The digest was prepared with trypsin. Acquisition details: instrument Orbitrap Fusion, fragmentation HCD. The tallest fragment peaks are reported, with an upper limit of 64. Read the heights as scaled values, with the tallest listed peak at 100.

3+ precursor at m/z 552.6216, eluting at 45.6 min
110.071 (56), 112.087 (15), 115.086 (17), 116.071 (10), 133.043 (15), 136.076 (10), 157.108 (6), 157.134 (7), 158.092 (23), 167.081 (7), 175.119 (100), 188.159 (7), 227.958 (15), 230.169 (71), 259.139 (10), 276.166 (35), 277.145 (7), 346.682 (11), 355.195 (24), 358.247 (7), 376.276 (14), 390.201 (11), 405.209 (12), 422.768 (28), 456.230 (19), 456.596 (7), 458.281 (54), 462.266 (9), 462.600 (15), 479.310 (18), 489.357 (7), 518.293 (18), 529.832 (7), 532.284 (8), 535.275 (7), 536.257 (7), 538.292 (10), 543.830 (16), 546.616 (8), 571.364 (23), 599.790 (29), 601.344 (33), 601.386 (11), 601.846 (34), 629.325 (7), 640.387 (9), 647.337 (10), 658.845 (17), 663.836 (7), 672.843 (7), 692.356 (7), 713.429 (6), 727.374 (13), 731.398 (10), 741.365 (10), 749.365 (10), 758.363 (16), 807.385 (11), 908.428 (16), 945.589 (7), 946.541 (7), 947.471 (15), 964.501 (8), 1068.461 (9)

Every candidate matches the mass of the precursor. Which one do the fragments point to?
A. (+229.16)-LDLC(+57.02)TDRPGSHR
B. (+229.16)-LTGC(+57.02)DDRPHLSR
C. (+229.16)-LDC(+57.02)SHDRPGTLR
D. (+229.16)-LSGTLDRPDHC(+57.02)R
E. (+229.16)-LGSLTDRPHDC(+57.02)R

Option A. Matched b and y ions by option: 12 for A, 2 for B, 4 for C, 2 for D and 2 for E.

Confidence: 0.99
Matched peaks:
110.071  immonium H
112.087  immonium R-NH3
133.043  immonium C(cam)
157.108  y1-H2O
158.092  y1-NH3
175.119  y1
230.169  cleaved tag
277.145  y5^2
346.682  y6-NH3^2
355.195  y6^2
456.230  y4
458.281  b2
535.275  y5-H2O
536.257  y5-NH3
546.616  precursor-H2O^3
571.364  b3
599.790  y10^2
629.325  b9^2
663.836  b10-H2O^2
672.843  b10^2
692.356  y6-NH3
731.398  b4
741.365  b11^2
807.385  y7-NH3
908.428  y8-NH3
947.471  b6
1068.461  y9-NH3